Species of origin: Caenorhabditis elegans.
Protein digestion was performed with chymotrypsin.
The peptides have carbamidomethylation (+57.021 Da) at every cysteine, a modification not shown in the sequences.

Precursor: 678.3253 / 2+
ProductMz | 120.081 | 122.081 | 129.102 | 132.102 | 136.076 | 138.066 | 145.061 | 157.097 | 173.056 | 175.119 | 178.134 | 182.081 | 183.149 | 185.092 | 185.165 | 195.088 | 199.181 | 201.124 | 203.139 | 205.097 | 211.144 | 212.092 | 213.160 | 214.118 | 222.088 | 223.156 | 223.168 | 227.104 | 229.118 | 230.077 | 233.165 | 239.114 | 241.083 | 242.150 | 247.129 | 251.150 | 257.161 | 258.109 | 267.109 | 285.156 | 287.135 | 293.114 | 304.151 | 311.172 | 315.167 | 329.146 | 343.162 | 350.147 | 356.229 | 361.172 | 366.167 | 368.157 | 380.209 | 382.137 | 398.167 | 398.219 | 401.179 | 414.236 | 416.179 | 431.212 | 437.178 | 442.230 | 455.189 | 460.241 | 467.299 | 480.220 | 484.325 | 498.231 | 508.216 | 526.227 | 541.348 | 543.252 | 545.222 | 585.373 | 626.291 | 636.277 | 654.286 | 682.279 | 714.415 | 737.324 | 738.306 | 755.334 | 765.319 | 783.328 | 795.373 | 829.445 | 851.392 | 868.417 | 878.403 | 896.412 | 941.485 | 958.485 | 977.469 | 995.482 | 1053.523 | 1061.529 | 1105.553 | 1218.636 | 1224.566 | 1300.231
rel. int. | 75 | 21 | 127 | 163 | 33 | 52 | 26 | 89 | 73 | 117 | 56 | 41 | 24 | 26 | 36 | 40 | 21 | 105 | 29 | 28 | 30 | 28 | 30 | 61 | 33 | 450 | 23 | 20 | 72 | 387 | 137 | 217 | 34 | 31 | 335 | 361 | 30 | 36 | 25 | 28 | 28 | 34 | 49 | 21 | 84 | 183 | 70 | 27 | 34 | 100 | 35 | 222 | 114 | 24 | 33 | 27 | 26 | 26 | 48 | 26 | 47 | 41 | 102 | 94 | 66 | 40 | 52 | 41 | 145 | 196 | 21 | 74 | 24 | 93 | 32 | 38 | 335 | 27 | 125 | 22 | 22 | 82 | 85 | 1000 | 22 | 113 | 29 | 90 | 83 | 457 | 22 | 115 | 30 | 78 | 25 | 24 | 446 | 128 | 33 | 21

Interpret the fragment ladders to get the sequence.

The precursor at m/z 678.3253 with charge 2+ has a neutral mass of 1354.636 Da.

y series read C-terminus first; origin at water plus a proton (19.018):
y1 132.102: +113.084 = L/I
y2 247.129: +115.027 = D
y3 304.151: +57.022 = G
y4 361.172: +57.021 = G
y5 460.241: +99.069 = V
Spacing between the final y ion and MH+: 895.40 = an unread stretch

Starting from a proton (1.007), the b series reads from the N-terminus:
b2 239.114: +238.107 = tentatively H + T, order unknown
b3 368.157: +129.043 = E
b4 455.189: +87.032 = S
b5 526.227: +71.038 = A
b6 654.286: +128.059 = Q
b7 783.328: +129.042 = E
b8 896.412: +113.084 = L/I
b9 995.482: +99.070 = V

What the steps support is [238.107]ESAQELVGGDL; they leave the rest open. Each L may be isoleucine.

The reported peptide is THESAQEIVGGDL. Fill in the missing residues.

Gap 238.107 -> TH (238.107)
The peptide's calculated mass is 1354.636 Da.

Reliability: confident
Annotated peaks: 129.102 [int(VG-CO)], 132.102 [y1], 145.061 [int(GD-CO)], 157.097 [int(VG)], 173.056 [int(GD)], 185.165 [int(IV-CO)], 213.160 [int(IV)], 214.118 [int(VGG)], 229.118 [y2-H2O], 230.077 [int(GGD)], 239.114 [b2], 247.129 [y2], 258.109 [int(QE)], 267.109 [int(HE)], 287.135 [int(SAQ)], 304.151 [y3], 329.146 [int(AQE)], 343.162 [y4-H2O], 350.147 [b3-H2O], 361.172 [y4], 368.157 [b3], 416.179 [int(ESAQ)], 437.178 [b4-H2O], 442.230 [y5-H2O], 455.189 [b4], 460.241 [y5], 498.231 [a5], 508.216 [b5-H2O], 526.227 [b5], 626.291 [a6], 636.277 [b6-H2O], 654.286 [b6], 755.334 [a7], 765.319 [b7-H2O], 783.328 [b7], 868.417 [a8], 878.403 [b8-H2O], 896.412 [b8], 977.469 [b9-H2O], 995.482 [b9]